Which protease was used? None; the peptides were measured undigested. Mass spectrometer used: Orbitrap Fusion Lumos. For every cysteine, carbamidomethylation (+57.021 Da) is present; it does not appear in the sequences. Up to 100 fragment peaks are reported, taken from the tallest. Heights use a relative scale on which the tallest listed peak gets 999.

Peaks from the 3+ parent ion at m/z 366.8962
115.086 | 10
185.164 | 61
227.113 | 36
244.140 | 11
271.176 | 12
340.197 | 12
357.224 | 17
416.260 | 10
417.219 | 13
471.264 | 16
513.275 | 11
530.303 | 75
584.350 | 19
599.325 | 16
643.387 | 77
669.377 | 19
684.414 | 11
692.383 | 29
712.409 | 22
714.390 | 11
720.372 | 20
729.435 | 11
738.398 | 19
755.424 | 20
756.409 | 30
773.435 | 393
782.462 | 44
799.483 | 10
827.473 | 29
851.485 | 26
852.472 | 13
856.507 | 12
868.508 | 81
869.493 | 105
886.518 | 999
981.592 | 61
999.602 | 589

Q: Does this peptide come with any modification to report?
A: None.

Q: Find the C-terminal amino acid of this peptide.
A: Leucine or isoleucine (L/I).

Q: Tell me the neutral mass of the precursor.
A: Mass (neutral) 1097.667 Da, computed as (m/z − 1.00728) × 3.

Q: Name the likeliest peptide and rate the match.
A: VLSRINQRL [near certain]

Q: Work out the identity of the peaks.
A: 185.164 [a2] | 244.140 [int. SR] | 271.176 [y2-NH3] | 357.224 [int. LSR] | 416.260 [y3] | 471.264 [int. SRIN] | 513.275 [y4-NH3] | 530.303 [y4] | 643.387 [y5] | 782.462 [y6-NH3] | 799.483 [y6] | 868.508 [y7-H2O] | 869.493 [y7-NH3] | 886.518 [y7] | 981.592 [y8-H2O] | 999.602 [y8]

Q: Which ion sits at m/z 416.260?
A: Assignment for m/z 416.260: y3, i.e. the last 3 residues (QRL), charge 1+.

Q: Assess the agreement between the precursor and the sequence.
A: Taking 366.8963 as the calculated m/z, the error equals -0.1 ppm.

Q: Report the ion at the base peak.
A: The ion y7 accounts for m/z 886.518: the last 7 residues (SRINQRL), charge 1+.

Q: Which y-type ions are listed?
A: y3, y4, y5, y6, y7 and y8.